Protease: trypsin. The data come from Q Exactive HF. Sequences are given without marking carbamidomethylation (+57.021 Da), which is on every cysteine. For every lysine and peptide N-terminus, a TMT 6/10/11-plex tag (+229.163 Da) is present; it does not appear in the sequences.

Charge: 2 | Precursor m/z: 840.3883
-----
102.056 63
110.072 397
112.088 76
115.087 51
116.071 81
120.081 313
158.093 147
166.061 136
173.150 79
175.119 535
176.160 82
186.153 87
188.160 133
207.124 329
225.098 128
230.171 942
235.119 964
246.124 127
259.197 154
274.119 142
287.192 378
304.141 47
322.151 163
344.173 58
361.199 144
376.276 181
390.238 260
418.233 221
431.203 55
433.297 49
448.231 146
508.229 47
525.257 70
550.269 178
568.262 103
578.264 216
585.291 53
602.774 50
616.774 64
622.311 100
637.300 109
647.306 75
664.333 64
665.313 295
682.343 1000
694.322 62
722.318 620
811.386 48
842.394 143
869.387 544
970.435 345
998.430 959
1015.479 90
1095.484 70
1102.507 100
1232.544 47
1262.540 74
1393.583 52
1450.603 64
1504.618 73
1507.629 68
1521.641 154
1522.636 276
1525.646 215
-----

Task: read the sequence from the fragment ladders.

Charge 2+ and m/z 840.3883 put the neutral mass of the precursor at 1678.762 Da.

For the y series, read from the C-terminus and start from water plus a proton (19.018):
y1 175.119: +156.101 = R
y2 361.199: +186.080 = W
y3 448.231: +87.032 = S
y4 585.291: +137.060 = H
y5 682.343: +97.052 = P
y6 811.386: +129.043 = E
y8 1015.479: +204.093 = tentatively F + G, order unknown
y9 1102.507: +87.028 = S
y10 1262.540: +160.033 = C(+57.02)
y11 1393.583: +131.043 = M
From the final y ion to the whole peptide (MH+): 286.19 = G with the terminal +229.16

b ladder from the N-terminus, baseline proton = 1.007:
b1 287.192: +286.185 = G with the terminal +229.16
b2 418.233: +131.041 = M
b3 578.264: +160.031 = C(+57.02)
b5 722.318: +144.054 = tentatively G + S, order unknown
b6 869.387: +147.069 = F
b7 998.430: +129.043 = E
b8 1095.484: +97.054 = P
b9 1232.544: +137.060 = H
From the last b ion to the whole peptide (MH+ - H2O): 429.21 = an unread stretch

Across the two ladders, b 722.318 to the complement of y 1015.479: 57.02 = G

The matching peptide is GMCSGFEPHSWR; 1678.755 Da is its calculated mass.

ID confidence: 0.99
Fragment ions: 175.119 is y1; 361.199 is y2; 448.231 is y3; 585.291 is y4; 682.343 is y5; 811.386 is y6; 1015.479 is y8; 1102.507 is y9; 1262.540 is y10; 1393.583 is y11; 287.192 is b1; 418.233 is b2; 578.264 is b3; 722.318 is b5; 869.387 is b6; 998.430 is b7; 1095.484 is b8; 1232.544 is b9; 616.774 is b9++; 158.093 is y1-NH3; 344.173 is y2-NH3; 431.203 is y3-NH3; 568.262 is y4-NH3; 664.333 is y5-H2O; 665.313 is y5-NH3; 259.197 is a1; 390.238 is a2; 550.269 is a3; 694.322 is a5; 970.435 is a7; 207.124 is int(PH-CO); 225.098 is int(HS); 235.119 is int(PH); 246.124 is int(SW-CO); 274.119 is int(SW); 304.141 is int(PHS-H2O); 322.151 is int(PHS); 508.229 is int(PHSW); 102.056 is imm. E; 110.072 is imm. H; 112.088 is imm. R-NH3; 120.081 is imm. F; 230.171 is cleaved tag